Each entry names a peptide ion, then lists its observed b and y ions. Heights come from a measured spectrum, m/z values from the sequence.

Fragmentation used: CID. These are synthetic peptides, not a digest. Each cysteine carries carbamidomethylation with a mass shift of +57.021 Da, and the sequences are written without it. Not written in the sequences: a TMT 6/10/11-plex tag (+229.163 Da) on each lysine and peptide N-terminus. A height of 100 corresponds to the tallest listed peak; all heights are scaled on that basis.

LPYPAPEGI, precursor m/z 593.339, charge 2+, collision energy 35
343.254	5	b1
415.219	81	y4
486.256	1	y5
583.309	36	y6
603.370	44	b3
771.460	100	b5
843.425	5	y8
997.556	4	b7
1054.577	5	b8

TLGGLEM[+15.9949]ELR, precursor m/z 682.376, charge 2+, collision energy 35
288.203	99	y2
331.218	21	b1
347.165	1	y5^2
403.707	1	y6^2
417.246	3	y3
444.302	23	b2
501.323	18	b3
517.271	2	y9^2
558.345	12	b4
564.281	30	y4
671.429	21	b5
693.324	4	y5
800.472	76	b6
806.408	3	y6
863.429	6	y7
920.451	35	y8
947.507	7	b7
1033.535	24	y9
1076.550	100	b8
1189.634	27	b9

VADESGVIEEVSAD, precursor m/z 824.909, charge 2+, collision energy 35
292.114	17	y3
329.239	6	b1
391.182	6	y4
400.276	11	b2
515.303	6	b3
520.225	11	y5
644.345	22	b4
649.268	33	y6
731.377	17	b5
762.352	50	y7
788.399	28	b6
887.467	100	b7
918.441	6	y9
1000.551	89	b8
1005.474	11	y10
1129.594	33	b9
1249.543	11	y12
1258.636	39	b10
1320.580	6	y13
1357.705	44	b11

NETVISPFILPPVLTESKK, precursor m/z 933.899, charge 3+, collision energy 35
376.276	2	y1
410.786	2	y3^2
473.256	3	b2
525.832	1	y5^2
574.303	6	b3
582.374	2	y6^2
673.372	14	b4
680.434	6	y8^2
728.961	100	y9^2
733.534	2	y2
785.503	9	y10^2
786.456	26	b5
820.566	4	y3
842.045	2	y11^2
873.488	24	b6
949.608	2	y4
964.105	8	y13^2
1007.621	7	y14^2
1050.656	8	y5
1064.163	2	y15^2
1113.698	1	y16^2
1117.609	11	b8
1163.740	6	y6
1212.711	2	b18^2
1230.693	11	b9
1262.808	1	y7
1343.777	22	b10
1359.861	9	y8
1456.914	34	y9
1569.998	2	y10

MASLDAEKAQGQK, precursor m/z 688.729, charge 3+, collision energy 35
361.211	11	b1
376.276	33	y1
432.248	14	b2
504.334	6	y2
519.280	11	b3
559.358	50	y6^2
561.356	28	y3
623.880	8	y7^2
632.364	14	b4
652.868	33	b8^2
659.398	100	y8^2
716.912	11	y9^2
747.391	83	b5
752.416	31	b10^2
760.451	22	y5
773.454	14	y10^2
780.926	8	b11^2
816.970	19	y11^2
818.428	8	b6
844.956	19	b12^2
852.488	44	y12^2
947.471	25	b7

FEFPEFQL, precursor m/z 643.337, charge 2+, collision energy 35
260.160	17	y2
407.229	16	y3
506.281	19	b2
536.271	3	y4
633.324	67	y5
653.350	81	b3
750.402	3	b4
780.393	6	y6
879.445	100	b5
1026.513	60	b6
1154.572	4	b7

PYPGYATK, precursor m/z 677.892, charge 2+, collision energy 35
327.223	2	b1
376.276	12	y1
433.253	4	y6^2
477.323	13	y2
490.286	49	b2
548.361	13	y3
587.339	3	b3
644.361	10	b4
711.424	6	y4
768.445	9	y5
807.424	7	b5
865.498	100	y6
878.461	7	b6
979.509	6	b7
1028.561	8	y7

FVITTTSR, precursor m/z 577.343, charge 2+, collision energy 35
175.119	15	y1
262.151	6	y2
363.199	4	y3
377.239	76	b1
464.246	11	y4
476.307	72	b2
565.294	31	y5
589.391	55	b3
678.378	70	y6
690.439	45	b4
777.446	100	y7
791.486	31	b5
892.534	23	b6
979.566	21	b7

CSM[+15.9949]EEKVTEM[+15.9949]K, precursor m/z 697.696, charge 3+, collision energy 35
669.889	100	y7^2
753.311	83	b4
784.889	33	b9^2
851.444	17	y10^2
882.353	17	b5

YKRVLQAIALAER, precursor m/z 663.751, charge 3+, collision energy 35
375.199	1	y3
375.749	1	b2^2
393.234	2	b1
453.800	7	b3^2
488.283	2	y4
503.334	6	b4^2
559.320	8	y5
620.380	7	y11^2
623.905	9	b6^2
672.404	4	y6
715.966	14	b8^2
743.441	16	y7
750.491	3	b2
751.485	32	b9^2
799.009	6	y12^2
808.027	43	b10^2
843.545	39	b11^2
871.500	7	y8
908.066	100	b12^2
984.584	5	y9
1083.652	4	y10

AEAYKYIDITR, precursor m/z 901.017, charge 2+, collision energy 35
301.207	4	b1
389.251	62	y3
390.716	6	y6^2
430.250	14	b2
501.287	8	b3
504.278	6	y4
511.308	2	b5^2
569.345	1	y7^2
592.839	7	b6^2
617.362	4	y5
649.381	9	b7^2
650.877	4	y8^2
664.350	6	b4
686.395	26	y9^2
706.895	51	b8^2
750.917	7	y10^2
763.437	13	b9^2
780.425	11	y6
813.961	17	b10^2
1021.608	8	b5
1137.683	8	y7
1184.672	11	b6
1297.756	9	b7
1300.746	9	y8
1371.783	18	y9
1412.783	100	b8
1500.826	10	y10
1525.867	4	b9
1626.914	11	b10

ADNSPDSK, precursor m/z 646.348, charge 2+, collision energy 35
301.207	4	b1
376.276	7	y1
416.234	41	b2
463.308	100	y2
530.277	13	b3
578.335	2	y3
617.309	24	b4
675.387	24	y4
762.419	12	y5
829.389	81	b6
876.462	32	y6
916.421	3	b7
991.489	9	y7